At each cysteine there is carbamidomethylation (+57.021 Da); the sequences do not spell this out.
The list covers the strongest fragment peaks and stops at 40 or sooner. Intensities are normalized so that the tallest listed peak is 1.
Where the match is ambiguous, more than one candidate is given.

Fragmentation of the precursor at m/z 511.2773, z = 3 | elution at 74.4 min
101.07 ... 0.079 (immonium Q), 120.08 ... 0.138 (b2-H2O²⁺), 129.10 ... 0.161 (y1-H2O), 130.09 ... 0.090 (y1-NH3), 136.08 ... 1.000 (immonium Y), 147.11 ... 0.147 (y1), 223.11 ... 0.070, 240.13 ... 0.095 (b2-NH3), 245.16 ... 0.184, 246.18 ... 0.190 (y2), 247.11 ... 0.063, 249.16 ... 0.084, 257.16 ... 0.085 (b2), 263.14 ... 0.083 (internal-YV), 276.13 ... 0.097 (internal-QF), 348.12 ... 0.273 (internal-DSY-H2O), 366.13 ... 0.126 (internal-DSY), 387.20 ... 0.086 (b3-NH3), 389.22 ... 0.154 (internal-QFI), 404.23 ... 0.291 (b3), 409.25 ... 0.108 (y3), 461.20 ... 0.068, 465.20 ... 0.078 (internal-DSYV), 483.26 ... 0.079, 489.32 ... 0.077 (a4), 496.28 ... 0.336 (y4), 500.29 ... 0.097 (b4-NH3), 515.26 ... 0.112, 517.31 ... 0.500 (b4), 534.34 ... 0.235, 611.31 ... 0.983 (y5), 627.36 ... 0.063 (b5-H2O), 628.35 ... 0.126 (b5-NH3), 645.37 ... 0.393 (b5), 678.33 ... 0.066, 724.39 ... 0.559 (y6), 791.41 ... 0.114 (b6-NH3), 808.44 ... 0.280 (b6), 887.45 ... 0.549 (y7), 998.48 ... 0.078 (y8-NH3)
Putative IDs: {"KQFIQYLDSYVK": "99%"}
Bonds covered: 10 of 11 | Protein's organism: Pisum sativum

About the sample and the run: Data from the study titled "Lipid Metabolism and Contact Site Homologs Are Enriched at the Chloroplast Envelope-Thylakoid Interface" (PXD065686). Derived from Lathyrus oleraceus. Sample details: material: chloroplast membrane fraction; extract: sucrose gradient membrane fraction, in-gel tryptic digest. Proteolysis was carried out with trypsin. Instrument used: Orbitrap Eclipse.